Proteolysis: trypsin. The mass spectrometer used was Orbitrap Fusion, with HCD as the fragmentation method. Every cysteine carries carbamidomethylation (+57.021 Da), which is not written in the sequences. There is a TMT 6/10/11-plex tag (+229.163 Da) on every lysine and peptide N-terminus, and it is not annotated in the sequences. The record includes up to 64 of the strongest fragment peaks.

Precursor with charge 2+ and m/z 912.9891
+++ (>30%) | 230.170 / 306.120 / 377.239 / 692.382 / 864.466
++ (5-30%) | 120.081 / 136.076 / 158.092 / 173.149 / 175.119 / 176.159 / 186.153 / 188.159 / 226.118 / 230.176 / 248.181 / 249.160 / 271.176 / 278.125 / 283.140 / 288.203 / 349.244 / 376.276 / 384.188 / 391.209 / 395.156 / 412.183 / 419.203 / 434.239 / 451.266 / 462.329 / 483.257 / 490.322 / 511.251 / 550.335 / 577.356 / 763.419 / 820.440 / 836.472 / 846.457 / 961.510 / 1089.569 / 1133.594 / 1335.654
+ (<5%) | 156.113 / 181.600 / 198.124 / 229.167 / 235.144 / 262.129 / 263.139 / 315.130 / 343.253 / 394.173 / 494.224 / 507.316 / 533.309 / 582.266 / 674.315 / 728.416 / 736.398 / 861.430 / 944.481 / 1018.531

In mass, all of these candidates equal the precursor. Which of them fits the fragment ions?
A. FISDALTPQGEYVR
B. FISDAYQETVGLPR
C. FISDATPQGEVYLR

C
Matched b and y ions: 8 for A, 8 for B and 15 for C.

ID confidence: confident
Ion assignments:
ion	m/z
imm(F)	120.081
imm(Y)	136.076
y1-NH3	158.092
y1	175.119
int PQ-CO	198.124
int PQ	226.118
cleaved tag	230.170
int VY-CO	235.144
int VY	263.139
y2-NH3	271.176
int PQG	283.140
y2	288.203
int QGE	315.130
a1	349.244
b1	377.239
int TPQG	384.188
int PQGE	412.183
y3-NH3	434.239
y3	451.266
a2	462.329
b2	490.322
int PQGEV	511.251
y4-NH3	533.309
y4	550.335
b3	577.356
int PQGEVY	674.315
b4	692.382
y6	736.398
b5	763.419
a6	836.472
b6-H2O	846.457
b6	864.466
y8-NH3	944.481
b7	961.510
b8	1089.569
y10	1133.594
y12	1335.654